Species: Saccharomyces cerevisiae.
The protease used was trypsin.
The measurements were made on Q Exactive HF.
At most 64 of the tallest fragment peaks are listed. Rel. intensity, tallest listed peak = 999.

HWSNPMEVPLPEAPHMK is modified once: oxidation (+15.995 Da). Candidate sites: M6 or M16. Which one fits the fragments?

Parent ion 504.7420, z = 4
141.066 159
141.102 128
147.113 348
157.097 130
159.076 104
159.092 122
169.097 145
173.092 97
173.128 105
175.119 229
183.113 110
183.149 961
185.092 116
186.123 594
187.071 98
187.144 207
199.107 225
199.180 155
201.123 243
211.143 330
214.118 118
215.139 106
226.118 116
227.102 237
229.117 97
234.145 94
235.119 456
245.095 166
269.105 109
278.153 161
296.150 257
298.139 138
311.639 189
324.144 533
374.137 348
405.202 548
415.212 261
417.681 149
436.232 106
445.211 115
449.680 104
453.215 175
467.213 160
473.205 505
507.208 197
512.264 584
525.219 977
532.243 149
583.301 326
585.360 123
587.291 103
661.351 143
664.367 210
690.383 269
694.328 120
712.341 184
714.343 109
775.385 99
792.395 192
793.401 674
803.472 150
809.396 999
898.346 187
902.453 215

Modification at M6 explains y7^2 at 405.202, y4 at 512.264 and y7 at 809.396; modification at M16 does not. Assigned site M6: HWSNPM[Oxidation]EVPLPEAPHMK.

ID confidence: 0.99
What each peak is:
y1	147.113
y2	278.153
y3	415.212
y4	512.264
y5	583.301
y6	712.341
y7	809.396
y7^2	405.202
b2	324.144
b4	525.219
b5^2	311.639
b7	898.346
b7^2	449.680
y6-18	694.328
b4-18	507.208
a2	296.150
internal PEA	298.139
internal PM[Oxidation]E	374.137
internal PM[Oxidation]EV	473.205
immonium W	159.092